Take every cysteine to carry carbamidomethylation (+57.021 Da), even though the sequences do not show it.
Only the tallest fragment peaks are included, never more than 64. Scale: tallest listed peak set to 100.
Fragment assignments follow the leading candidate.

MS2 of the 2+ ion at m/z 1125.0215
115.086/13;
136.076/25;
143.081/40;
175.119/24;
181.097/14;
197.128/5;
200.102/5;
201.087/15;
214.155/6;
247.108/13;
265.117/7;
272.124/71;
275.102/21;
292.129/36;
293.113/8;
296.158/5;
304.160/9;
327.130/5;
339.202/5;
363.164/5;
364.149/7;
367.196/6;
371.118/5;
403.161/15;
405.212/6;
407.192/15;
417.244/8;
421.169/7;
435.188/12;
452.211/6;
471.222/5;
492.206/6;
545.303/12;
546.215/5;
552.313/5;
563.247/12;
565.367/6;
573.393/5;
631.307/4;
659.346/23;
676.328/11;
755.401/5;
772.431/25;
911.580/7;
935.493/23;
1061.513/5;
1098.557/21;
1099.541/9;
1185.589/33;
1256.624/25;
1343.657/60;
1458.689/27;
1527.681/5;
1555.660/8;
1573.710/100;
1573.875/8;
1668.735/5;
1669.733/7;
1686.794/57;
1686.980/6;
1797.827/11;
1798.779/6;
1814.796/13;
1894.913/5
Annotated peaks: a2 at 115.09, Imm-Y at 136.08, b2 at 143.08, y1 at 175.12, AE internal at 201.09, EY-CO internal at 265.12, b3 at 272.12, EY-H2O internal at 275.10, YQ internal at 292.13, EY internal at 293.11, y2 at 304.16, AEY internal at 364.15, EYQ-H2O internal at 403.16, YQL internal at 405.21, a4 at 407.19, y3 at 417.24, EYQ internal at 421.17, b4 at 435.19, AEYQ internal at 492.21, y4 at 545.30, b5-NH3 at 546.22, b5 at 563.25, y5 at 659.35, b6 at 676.33, y6-NH3 at 755.40, y6 at 772.43, y7 at 935.49, y8 at 1098.56, y9 at 1185.59, y10 at 1256.62, y11 at 1343.66, y12 at 1458.69, y13 at 1573.71, y14 at 1686.79, y15-NH3 at 1797.83, b16-H2O at 1814.80
Call: AAEYQLN[Deamidated]DSASYYLNQLER
P(correct): 0.99
Modified residues: deamidation on N7; Formula: C98H145N25O36; Theoretical neutral mass: 2248.0284 Da; Precursor error: +0.0 ppm; Intensity explained: 82%; Order taken from the database: none

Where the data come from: Taxon: Homo sapiens. Sample conditions: clinical group: histologically normal; time: adult; material: retina; extract: basic reversed-phase peptide fractionation; method: basic reversed-phase fractionation, LTQ Orbitrap Elite; fraction: 08. Protease used: trypsin. MS/MS fragmentation: HCD.